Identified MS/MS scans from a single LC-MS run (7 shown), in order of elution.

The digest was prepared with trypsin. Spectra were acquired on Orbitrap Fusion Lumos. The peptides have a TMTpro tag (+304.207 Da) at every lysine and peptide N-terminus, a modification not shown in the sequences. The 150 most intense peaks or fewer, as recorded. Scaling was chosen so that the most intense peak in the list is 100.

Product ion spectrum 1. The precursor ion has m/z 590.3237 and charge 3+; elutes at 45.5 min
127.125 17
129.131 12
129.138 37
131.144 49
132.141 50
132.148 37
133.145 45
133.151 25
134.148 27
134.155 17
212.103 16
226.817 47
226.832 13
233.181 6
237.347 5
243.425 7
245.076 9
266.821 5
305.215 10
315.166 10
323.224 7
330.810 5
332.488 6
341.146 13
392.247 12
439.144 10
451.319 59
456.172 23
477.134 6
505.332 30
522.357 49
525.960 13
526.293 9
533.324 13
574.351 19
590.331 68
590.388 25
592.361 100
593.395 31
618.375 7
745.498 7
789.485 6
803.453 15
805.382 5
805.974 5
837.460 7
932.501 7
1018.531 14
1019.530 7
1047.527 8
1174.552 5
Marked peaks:
592.361  b3
451.319  y1
132.141  tag reporter
522.357  y2
131.144  tag reporter
133.145  tag reporter
129.138  tag reporter
132.148  tag reporter
593.395  y3
505.332  b2
134.148  tag reporter
133.151  tag reporter
456.172  internal PNED
574.351  b3-H2O
134.155  tag reporter
127.125  tag reporter
212.103  internal PN
803.453  b5
341.146  internal PNE
129.131  tag reporter
392.247  b1
305.215  whole tag
245.076  internal ED
1047.527  b7
932.501  b6
837.460  y5
1019.530  a7
Candidate: SISPNEDEAAK
Posterior probability: 0.99
Elemental formula: C63[13C]14H127N15[15N]4O27
Calculated monoisotopic mass: 1767.9500 Da
Precursor mass error: -0.4 ppm
Matched intensity: 71%
Order not fixed by the main ion series: P4-N5

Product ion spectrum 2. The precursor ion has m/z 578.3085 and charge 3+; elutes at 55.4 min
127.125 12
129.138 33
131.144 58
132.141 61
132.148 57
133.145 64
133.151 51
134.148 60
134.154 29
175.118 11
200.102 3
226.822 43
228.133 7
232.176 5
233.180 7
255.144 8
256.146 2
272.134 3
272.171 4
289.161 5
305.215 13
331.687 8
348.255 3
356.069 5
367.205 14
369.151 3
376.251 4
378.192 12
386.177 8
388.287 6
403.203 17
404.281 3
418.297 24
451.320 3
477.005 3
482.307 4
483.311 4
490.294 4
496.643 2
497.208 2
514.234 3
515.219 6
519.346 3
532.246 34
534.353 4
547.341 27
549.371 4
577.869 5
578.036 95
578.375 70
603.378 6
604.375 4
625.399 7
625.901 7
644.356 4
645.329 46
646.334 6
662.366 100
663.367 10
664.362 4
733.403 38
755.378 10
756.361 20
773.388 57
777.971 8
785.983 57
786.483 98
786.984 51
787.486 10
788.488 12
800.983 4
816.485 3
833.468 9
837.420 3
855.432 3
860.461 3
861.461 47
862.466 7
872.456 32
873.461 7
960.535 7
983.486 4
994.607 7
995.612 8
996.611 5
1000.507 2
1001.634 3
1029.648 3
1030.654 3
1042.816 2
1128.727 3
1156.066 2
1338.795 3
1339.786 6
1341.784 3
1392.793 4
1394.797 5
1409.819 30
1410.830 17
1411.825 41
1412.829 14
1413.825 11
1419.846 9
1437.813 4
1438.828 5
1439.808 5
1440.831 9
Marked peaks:
662.366  b3
133.145  tag reporter
132.141  tag reporter
134.148  tag reporter
131.144  tag reporter
132.148  tag reporter
773.388  y6
133.151  tag reporter
861.461  b5
645.329  y5
733.403  b4
532.246  y4
129.138  tag reporter
872.456  y7
134.154  tag reporter
547.341  b2
418.297  b1
756.361  y6-NH3
403.203  y3
305.215  whole tag
378.192  y6-H2O++
127.125  tag reporter
175.118  y1
755.378  y6-H2O
663.367  b3 M+1
833.468  a5
386.177  y3-NH3
960.535  b6
228.133  internal QV
873.461  y7 M+1
862.466  b5 M+1
515.219  y4-NH3
646.334  y5 M+1
289.161  y2
983.486  y8-NH3
644.356  b3-H2O
272.134  y2-NH3
855.432  y7-NH3
200.102  internal AQ
514.234  y4-H2O
519.346  a2
1000.507  y8
Candidate: LEDAQVQLENNR
Posterior probability: 0.99
Elemental formula: C66[13C]7H122N20[15N]2O26
Calculated monoisotopic mass: 1731.9076 Da
Precursor mass error: -2.3 ppm
Matched intensity: 56%
Order not fixed by the main ion series: none

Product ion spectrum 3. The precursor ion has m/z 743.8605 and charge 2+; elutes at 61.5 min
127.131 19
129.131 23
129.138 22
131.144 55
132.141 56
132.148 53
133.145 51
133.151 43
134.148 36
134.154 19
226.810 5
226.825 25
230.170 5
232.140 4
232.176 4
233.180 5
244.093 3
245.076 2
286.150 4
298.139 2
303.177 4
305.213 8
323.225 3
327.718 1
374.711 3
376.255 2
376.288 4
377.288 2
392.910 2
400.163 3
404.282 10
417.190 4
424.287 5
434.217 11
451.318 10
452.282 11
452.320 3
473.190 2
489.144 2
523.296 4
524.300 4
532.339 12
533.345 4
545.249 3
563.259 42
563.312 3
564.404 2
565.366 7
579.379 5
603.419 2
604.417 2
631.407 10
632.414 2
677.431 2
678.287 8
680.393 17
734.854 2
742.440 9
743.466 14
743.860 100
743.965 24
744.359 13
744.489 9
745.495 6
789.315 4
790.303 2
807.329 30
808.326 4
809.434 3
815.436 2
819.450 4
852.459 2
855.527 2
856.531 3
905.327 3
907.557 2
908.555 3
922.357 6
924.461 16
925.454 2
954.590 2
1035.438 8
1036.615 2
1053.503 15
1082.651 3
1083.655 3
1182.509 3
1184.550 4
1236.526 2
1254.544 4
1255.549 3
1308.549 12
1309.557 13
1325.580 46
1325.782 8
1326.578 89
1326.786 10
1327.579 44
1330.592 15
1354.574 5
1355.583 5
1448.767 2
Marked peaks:
743.860  precursor++
132.141  tag reporter
131.144  tag reporter
132.148  tag reporter
133.145  tag reporter
133.151  tag reporter
563.259  y4
134.148  tag reporter
807.329  y6
129.131  tag reporter
129.138  tag reporter
134.154  tag reporter
127.131  tag reporter
680.393  b3
924.461  b5
1053.503  b6
744.359  precursor++ M+1
452.282  b1
434.217  y3
305.213  whole tag
678.287  y5
1035.438  y8
565.366  b2
922.357  y7
424.287  a1
286.150  y2-NH3
1184.550  b7
808.326  y6 M+1
789.315  y6-H2O
417.190  y3-NH3
303.177  y2
545.249  y4-H2O
809.434  b4
905.327  y7-NH3
790.303  y6-NH3
734.854  precursor-H2O++
489.144  internal DEDE
473.190  internal LDED
Candidate: FLDEDEMQR
Posterior probability: 0.99
Elemental formula: C57[13C]7H100N14[15N]2O22S
Calculated monoisotopic mass: 1485.7094 Da
Precursor mass error: -2.0 ppm
Matched intensity: 59%
Order not fixed by the main ion series: Q8-R9
Another precursor seems to contribute: VQVIYQK (2+), giving y1 451.318, b2 532.339, y2 579.379, b3 631.407, y3 742.440, b4 744.489, y4 855.527, b5 907.557, y5 954.590, y6 1082.651

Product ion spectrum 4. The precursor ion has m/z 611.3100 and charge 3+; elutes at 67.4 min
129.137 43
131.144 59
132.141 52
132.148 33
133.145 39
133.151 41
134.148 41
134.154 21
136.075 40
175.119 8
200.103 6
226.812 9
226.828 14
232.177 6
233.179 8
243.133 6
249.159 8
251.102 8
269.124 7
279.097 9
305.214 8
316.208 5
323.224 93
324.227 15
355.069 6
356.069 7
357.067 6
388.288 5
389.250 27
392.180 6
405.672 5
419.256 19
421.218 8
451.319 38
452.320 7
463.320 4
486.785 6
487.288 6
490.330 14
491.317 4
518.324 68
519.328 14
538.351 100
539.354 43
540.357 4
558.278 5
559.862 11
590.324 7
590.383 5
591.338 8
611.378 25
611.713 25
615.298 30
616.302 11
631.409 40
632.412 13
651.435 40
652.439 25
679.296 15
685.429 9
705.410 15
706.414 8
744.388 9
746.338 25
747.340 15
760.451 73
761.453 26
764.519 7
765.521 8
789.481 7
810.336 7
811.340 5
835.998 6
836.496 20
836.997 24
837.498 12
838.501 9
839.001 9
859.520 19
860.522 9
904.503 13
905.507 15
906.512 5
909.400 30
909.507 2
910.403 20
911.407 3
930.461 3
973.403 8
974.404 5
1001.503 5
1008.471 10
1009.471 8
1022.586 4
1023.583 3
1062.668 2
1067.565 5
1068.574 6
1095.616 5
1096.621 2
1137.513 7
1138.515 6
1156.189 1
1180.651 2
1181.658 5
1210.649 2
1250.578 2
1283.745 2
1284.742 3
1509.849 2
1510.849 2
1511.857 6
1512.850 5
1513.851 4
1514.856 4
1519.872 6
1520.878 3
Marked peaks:
760.451  b5
518.324  b3
131.144  tag reporter
132.141  tag reporter
129.137  tag reporter
133.151  tag reporter
134.148  tag reporter
631.409  b4
136.075  Y immonium
133.145  tag reporter
132.148  tag reporter
615.298  y5-CH4SO
909.400  y7-CH4SO
761.453  b5 M+1
746.338  y6-CH4SO
134.154  tag reporter
910.403  y7-CH4SO M+1
419.256  b2
859.520  b6
747.340  y6-CH4SO M+1
679.296  y5
490.330  a3
519.328  b3 M+1
632.412  b4 M+1
616.302  y5-CH4SO M+1
1008.471  y8-CH4SO
860.522  b6 M+1
421.218  y3-CH4SO
175.119  y1
305.214  whole tag
973.403  y7
1009.471  y8-CH4SO M+1
810.336  y6
1137.513  y9-CH4SO
1138.515  y9-CH4SO M+1
392.180  internal EVY
558.278  y4-CH4SO
974.404  y7 M+1
405.672  y6++
811.340  y6 M+1
1022.586  b7
911.407  y7-CH4SO M+2
1023.583  b7 M+1
1210.649  b9
Candidate: GGVLEVYMGHYM(+15.99)R
Posterior probability: 0.99
Elemental formula: C75[13C]7H127N19[15N]2O22S2
Calculated monoisotopic mass: 1830.9082 Da
Precursor mass error: +0.0 ppm
Matched intensity: 52%
Order not fixed by the main ion series: G1-G2, H10-M12
Another precursor seems to contribute: AQSVVDYLISK (3+), giving y1 451.319, y2 538.351, b3 591.338, y3 651.435, y4 764.519, b5 789.481, b6 904.503, b7 1067.565, b8 1180.651

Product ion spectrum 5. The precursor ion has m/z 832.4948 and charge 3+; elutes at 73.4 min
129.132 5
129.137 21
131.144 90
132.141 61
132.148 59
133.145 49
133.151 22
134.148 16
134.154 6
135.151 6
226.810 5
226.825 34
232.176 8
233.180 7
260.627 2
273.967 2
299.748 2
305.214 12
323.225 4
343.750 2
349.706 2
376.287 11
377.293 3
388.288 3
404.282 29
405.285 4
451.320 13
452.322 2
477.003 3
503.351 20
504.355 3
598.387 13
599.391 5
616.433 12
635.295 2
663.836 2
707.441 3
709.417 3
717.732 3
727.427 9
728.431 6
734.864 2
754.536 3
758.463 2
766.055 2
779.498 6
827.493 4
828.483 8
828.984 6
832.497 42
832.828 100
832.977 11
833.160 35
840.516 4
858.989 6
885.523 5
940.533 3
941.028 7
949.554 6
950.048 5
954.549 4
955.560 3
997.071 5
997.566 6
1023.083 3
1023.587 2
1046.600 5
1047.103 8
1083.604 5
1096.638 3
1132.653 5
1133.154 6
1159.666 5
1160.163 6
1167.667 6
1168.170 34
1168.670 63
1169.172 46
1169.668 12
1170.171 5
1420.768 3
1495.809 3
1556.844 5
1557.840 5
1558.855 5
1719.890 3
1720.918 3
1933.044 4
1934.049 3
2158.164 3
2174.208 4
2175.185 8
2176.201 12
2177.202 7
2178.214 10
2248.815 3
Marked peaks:
832.828  precursor+++ M+1
131.144  tag reporter
132.141  tag reporter
132.148  tag reporter
133.145  tag reporter
832.497  precursor+++
833.160  precursor+++ M+2
404.282  b1
133.151  tag reporter
129.137  tag reporter
503.351  b2
134.148  tag reporter
598.387  y2
451.320  y1
305.214  whole tag
616.433  b3
376.287  a1
727.427  y3
828.483  b10++
1047.103  y13++ M+1
941.028  b12-NH3++
135.151  tag reporter
828.984  b10++ M+1
949.554  b12++
728.431  y3 M+1
779.498  b4
858.989  y10++
997.566  y12++ M+1
134.154  tag reporter
950.048  b12++ M+1
997.071  y12++
1046.600  y13++
599.391  y2 M+1
1083.604  y6
129.132  tag reporter
840.516  y4
954.549  y5
405.285  b1 M+1
504.355  b2 M+1
940.533  y11++
1023.083  b13++
709.417  y3-H2O
377.293  a1 M+1
955.560  y5 M+1
452.322  y1 M+1
758.463  y7++
1023.587  b13++ M+1
Candidate: VVLYGSGKENIEFK
Posterior probability: 0.99
Elemental formula: C97[13C]21H190N20[15N]6O31
Calculated monoisotopic mass: 2494.4617 Da
Precursor mass error: +0.4 ppm
Matched intensity: 66%
Order not fixed by the main ion series: G5-G7

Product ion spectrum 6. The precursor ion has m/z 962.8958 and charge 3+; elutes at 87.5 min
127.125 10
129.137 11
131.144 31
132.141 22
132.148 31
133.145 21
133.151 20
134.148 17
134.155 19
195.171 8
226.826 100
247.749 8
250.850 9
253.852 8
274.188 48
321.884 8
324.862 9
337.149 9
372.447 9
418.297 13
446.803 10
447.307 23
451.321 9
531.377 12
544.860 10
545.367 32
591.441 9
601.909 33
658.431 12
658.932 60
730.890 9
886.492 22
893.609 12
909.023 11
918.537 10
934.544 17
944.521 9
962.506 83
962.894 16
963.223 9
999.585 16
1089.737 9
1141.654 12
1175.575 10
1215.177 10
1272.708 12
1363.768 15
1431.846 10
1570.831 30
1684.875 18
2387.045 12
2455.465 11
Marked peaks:
658.932  b7++
274.188  y2
601.909  b6++
545.367  b5++
132.148  tag reporter
131.144  tag reporter
1570.831  y15
447.307  b3++
886.492  y8
132.141  tag reporter
133.145  tag reporter
133.151  tag reporter
134.155  tag reporter
1684.875  y16
134.148  tag reporter
999.585  y9
962.894  precursor+++
1272.708  y12
1141.654  y11
893.609  b3
129.137  tag reporter
909.023  b12++
127.125  tag reporter
1089.737  b5
963.223  precursor+++ M+1
Candidate: GKVPVINPNSMAALGIEVVDVR
Posterior probability: 0.90
Elemental formula: C116[13C]14H222N30[15N]4O36S
Calculated monoisotopic mass: 2885.6658 Da
Precursor mass error: -0.1 ppm
Matched intensity: 55%
Order not fixed by the main ion series: G1-V3, P4-V5, P8-S10, G15-D20, V21-R22

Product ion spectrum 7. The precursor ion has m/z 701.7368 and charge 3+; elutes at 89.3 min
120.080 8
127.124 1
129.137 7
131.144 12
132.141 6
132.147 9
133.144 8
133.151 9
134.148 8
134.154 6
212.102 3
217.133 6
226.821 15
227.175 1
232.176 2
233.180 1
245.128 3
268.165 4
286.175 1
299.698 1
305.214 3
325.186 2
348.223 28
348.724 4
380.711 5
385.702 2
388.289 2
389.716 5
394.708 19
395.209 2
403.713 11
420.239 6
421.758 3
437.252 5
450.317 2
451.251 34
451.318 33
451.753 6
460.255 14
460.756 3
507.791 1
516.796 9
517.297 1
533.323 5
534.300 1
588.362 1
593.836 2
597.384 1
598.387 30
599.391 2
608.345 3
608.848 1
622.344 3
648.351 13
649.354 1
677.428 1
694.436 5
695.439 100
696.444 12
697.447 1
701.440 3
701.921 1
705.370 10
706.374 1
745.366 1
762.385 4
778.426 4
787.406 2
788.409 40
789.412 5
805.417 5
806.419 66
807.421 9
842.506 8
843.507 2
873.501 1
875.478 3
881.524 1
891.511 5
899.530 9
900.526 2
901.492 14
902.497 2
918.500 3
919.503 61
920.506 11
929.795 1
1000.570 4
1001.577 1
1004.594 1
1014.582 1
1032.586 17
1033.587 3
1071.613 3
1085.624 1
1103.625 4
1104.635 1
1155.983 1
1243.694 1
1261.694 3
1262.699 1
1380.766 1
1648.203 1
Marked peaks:
695.439  y3
806.419  b5
919.503  b6
788.409  b5-H2O
451.318  y1
598.387  y2
348.223  y3++
1032.586  b7
901.492  b6-H2O
648.351  b3
131.144  tag reporter
696.444  y3 M+1
920.506  b6 M+1
705.370  b4
132.147  tag reporter
807.421  b5 M+1
899.530  y5
133.151  tag reporter
842.506  y4
133.144  tag reporter
134.148  tag reporter
120.080  F immonium
129.137  tag reporter
217.133  internal FP-CO
132.141  tag reporter
134.154  tag reporter
420.239  b1
533.323  b2
789.412  b5-H2O M+1
891.511  a6
1103.625  b8
778.426  a5
1000.570  y6
348.724  y3++ M+1
268.165  internal LAT-H2O
1033.587  b7 M+1
421.758  y4++
1261.694  b10
305.214  whole tag
245.128  internal FP
1071.613  y7
599.391  y2 M+1
900.526  y5 M+1
902.497  b6-H2O M+1
843.507  y4 M+1
127.124  tag reporter
1004.594  a7
677.428  y3-H2O
227.175  internal IL
649.354  b3 M+1
299.698  y2++
286.175  internal LAT
1262.699  b10 M+1
1104.635  b8 M+1
1001.577  y6 M+1
1014.582  b7-H2O
697.447  y3 M+2
706.374  b4 M+1
Candidate: DLDGTILATGFPFK
Posterior probability: 0.99
Elemental formula: C86[13C]14H157N17[15N]4O27
Calculated monoisotopic mass: 2102.1909 Da
Precursor mass error: -1.1 ppm
Matched intensity: 76%
Order not fixed by the main ion series: none